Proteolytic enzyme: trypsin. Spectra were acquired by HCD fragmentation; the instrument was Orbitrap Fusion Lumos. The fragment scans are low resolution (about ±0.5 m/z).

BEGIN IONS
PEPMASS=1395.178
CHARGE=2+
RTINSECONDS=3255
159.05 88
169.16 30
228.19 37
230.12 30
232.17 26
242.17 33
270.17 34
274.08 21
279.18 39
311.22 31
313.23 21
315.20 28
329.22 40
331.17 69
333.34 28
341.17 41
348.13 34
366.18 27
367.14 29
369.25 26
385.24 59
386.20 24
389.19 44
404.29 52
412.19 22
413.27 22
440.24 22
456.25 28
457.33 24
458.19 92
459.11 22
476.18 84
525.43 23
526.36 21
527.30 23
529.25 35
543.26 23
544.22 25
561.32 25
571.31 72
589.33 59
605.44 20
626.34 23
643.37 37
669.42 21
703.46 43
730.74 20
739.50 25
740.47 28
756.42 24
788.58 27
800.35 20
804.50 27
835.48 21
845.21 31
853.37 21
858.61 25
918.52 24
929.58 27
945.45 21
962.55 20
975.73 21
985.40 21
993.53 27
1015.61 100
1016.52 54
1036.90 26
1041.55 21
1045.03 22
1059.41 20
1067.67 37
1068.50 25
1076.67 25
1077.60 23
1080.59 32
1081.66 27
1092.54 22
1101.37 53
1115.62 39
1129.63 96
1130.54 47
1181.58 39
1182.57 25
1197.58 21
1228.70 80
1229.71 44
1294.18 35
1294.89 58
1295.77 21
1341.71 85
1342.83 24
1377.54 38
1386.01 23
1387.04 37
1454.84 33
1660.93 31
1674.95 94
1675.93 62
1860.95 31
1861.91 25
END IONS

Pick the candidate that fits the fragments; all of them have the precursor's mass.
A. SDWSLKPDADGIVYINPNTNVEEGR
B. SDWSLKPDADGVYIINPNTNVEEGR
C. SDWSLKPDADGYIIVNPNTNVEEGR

Best fit: C

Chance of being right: 99%
Annotated peaks:
ion	m/z
y2	232.17
y6	703.46
y7	804.50
y8	918.52
y9	1015.61
y10	1129.63
y11	1228.70
y12	1341.71
y13	1454.84
y15	1674.95
y17	1860.95
y23++	1294.18
b3	389.19
b4	476.18
b8	929.58
b10	1115.62
b15	1660.93
b18++	993.53
b4-H2O	458.19
b5-H2O	571.31
a5	561.32
y5 or b5	589.33
y20++ or b20++	1101.37
immonium W	159.05
b4-H2O isotope	459.11
y9 isotope	1016.52
y10 isotope	1130.54
y11 isotope	1229.71
y12 isotope	1342.83
y15 isotope	1675.93
y17 isotope	1861.91